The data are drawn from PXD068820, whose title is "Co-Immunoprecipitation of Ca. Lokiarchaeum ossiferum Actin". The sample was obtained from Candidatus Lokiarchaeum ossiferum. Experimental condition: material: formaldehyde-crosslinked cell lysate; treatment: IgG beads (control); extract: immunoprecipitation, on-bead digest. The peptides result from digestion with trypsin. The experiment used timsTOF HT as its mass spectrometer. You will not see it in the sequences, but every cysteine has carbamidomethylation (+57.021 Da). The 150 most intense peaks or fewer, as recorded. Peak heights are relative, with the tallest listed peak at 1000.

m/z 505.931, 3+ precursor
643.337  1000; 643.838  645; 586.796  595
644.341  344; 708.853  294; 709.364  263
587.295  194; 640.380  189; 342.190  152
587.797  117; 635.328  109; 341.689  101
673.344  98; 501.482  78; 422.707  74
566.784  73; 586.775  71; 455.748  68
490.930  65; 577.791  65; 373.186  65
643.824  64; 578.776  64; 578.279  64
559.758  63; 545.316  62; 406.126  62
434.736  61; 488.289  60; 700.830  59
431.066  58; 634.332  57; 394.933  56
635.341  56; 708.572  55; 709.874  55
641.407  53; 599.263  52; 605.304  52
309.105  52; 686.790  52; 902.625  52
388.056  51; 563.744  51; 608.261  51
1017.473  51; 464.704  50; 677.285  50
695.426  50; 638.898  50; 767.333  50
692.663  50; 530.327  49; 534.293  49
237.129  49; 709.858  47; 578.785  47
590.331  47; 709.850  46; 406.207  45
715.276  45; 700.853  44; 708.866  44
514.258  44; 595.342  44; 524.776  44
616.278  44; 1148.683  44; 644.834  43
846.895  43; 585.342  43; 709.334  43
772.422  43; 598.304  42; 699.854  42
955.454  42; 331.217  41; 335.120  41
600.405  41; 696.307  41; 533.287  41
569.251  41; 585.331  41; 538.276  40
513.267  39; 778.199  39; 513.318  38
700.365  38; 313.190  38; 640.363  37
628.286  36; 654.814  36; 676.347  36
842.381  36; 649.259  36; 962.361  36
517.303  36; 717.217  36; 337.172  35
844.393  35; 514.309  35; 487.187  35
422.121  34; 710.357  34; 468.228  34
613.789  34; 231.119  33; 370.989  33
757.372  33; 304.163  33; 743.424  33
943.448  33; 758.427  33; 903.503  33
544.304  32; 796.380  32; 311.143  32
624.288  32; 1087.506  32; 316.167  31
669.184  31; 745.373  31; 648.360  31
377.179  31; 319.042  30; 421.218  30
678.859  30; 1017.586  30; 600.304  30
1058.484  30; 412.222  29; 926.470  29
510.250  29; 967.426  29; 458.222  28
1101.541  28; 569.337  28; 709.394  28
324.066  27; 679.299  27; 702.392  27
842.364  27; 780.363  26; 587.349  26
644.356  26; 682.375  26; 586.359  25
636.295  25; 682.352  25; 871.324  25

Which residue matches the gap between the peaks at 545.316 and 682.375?
The observed gap, 137.059, agrees with the residue mass of histidine (H), 137.059.

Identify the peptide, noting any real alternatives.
{"VMLFDIDHVDRR": "99%"}

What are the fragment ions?
331.217 [y2 +RR]; 545.316 [y4 +VD]; 682.375 [y5 +H]; 341.689 [y5(2+)]; 455.748 [y7(2+) +ID]; 513.267 [y8(2+) +D]; 586.796 [y9(2+) +F]; 643.337 [y10(2+) +L]; 708.853 [y11(2+) +M]; 231.119 [b2 +VM]; 780.363 [y6-NH3]; 577.791 [y9-H2O(2+)]; 578.279 [y9-NH3(2+)]; 634.332 [y10-H2O(2+)]; 699.854 [y11-H2O(2+)]; 578.776 [y9-NH3(2+) 13C]; 578.785 [y9-NH3(2+) 13C]; 587.295 [y9(2+) 13C]; 587.797 [y9(2+) 13C2]; 643.838 [y10(2+) 13C]; 644.341 [y10(2+) 13C2]

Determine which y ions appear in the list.
y2, y4, y5, y7, y8, y9, y10 and y11.